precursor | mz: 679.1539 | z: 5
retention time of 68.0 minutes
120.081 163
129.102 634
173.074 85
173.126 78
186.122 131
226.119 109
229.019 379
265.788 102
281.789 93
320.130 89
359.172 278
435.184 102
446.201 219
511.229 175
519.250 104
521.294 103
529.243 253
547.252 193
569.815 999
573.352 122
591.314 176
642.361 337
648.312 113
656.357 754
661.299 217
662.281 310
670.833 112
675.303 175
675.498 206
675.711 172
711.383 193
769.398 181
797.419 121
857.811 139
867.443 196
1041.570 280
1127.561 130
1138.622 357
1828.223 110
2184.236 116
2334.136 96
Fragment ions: {"y4": 573.352, "y8": 1041.570, "y8 2+": 521.294, "y9": 1138.622, "y9 2+": 569.815, "y14 2+": 769.398, "b13 2+": 656.357, "b16 2+": 797.419, "b24 2+": 1127.561, "b25-NH3": 2334.136}
Putative peptide: KRAGSRAGTEPSLPQGSSSSGPSAPPEEIWVLR [weak]
Observed mass: 3390.733 Da

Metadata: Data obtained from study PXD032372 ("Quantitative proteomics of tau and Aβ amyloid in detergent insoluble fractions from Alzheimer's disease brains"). The sample originates from Homo sapiens. Experimental condition: material: frontal cortex; clinical group: Alzheimer's disease. The digesting enzyme was Lys-N. Instrument used: Orbitrap Eclipse. Fragmentation used: HCD.